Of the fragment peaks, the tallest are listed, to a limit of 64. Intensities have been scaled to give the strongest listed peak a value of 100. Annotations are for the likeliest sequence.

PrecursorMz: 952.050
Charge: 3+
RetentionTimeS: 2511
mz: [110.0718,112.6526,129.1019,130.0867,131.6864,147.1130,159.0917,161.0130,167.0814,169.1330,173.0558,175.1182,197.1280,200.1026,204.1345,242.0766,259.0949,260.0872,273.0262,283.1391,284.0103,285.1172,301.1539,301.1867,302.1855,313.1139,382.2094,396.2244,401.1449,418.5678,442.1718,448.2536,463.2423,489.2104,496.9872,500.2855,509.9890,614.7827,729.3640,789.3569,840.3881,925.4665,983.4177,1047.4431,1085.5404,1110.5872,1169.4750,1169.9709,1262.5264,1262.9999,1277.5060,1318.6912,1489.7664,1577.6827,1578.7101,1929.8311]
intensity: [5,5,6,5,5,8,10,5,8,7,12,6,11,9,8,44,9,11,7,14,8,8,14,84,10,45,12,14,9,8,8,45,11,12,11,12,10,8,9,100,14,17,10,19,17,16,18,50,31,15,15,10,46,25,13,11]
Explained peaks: [(147.1130, "y1 +K"), (204.1345, "y2 +G"), (301.1867, "y3 +P"), (448.2536, "y4 +F"), (840.3881, "y7 +YND"), (1577.6827, "y13"), (789.3569, "y13^2"), (1047.4431, "y17^2"), (1169.4750, "y19^2 +DE"), (1262.5264, "y20^2 +W"), (173.0558, "b2 +DG"), (260.0872, "b3 +S"), (129.1019, "y1-H2O"), (130.0867, "y1-NH3"), (242.0766, "b3-H2O"), (313.1139, "b4-H2O"), (259.0949, "EE internal"), (110.0718, "H immonium"), (159.0917, "W immonium"), (1169.9709, "y19^2 iso1")]
Peptide call: DGSAWDEEEEEPPDHQYYNDFPGK
Assignment confidence: 0.90
Other candidates: none close
Elemental formula: C125H164N30O48
Calculated monoisotopic mass: 2853.1314 Da
Bond coverage: 11 of 23
Protein's organism: Homo sapiens
Neutral mass: 2853.128 Da
Order not fixed by the main ion series: D1-G2, D6-E7, P12-Y17, Y18-D20

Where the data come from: Taxonomy: Homo sapiens. Fragmentation technique: HCD.